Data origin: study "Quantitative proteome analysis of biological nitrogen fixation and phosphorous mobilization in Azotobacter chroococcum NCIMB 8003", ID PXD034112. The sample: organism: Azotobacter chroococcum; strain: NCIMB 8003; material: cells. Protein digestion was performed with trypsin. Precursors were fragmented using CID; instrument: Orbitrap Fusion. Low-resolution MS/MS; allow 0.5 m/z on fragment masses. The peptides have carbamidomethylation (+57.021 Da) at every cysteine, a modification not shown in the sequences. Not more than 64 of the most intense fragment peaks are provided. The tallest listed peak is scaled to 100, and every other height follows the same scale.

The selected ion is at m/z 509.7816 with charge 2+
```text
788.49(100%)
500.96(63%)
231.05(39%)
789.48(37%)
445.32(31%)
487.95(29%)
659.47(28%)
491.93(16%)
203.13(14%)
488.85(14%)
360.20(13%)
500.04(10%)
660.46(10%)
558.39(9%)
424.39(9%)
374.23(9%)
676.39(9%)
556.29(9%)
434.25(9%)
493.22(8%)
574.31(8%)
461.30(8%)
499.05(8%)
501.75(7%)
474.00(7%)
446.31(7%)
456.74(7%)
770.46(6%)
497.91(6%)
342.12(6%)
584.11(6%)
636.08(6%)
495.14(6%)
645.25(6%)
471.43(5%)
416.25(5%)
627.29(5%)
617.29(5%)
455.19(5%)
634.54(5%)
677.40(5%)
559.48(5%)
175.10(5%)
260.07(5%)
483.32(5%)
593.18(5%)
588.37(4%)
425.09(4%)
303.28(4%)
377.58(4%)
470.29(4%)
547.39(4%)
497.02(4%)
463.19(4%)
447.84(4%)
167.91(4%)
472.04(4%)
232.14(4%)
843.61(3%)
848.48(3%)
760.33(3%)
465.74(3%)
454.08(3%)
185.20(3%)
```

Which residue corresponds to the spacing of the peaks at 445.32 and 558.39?
The residue mass of leucine or isoleucine (L/I) is 113.08, which matches the gap of 113.07.

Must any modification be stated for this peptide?
No, none to report.

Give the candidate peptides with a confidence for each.
* TEETLANLK (confidence 0.99)

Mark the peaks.
788.49 y7
500.96 precursor-H2O^2+
231.05 b2
789.48 y7 13C
445.32 y4
659.47 y6
203.13 a2
360.20 b3
660.46 y6 13C
558.39 y5
374.23 y3
556.29 b5-H2O
574.31 b5
461.30 b4
446.31 y4 13C
770.46 y7-H2O
342.12 b3-H2O
645.25 b6
627.29 b6-H2O

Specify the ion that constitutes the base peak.
The peak at m/z 788.49 is the ion y7, which here means the last 7 residues (ETLANLK), charge 1+.

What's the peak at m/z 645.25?
Peak m/z 645.25 -> b6: the first 6 residues (TEETLA), charge 1+.

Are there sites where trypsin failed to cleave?
No site was missed.

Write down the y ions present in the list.
y3, y4, y5, y6 and y7.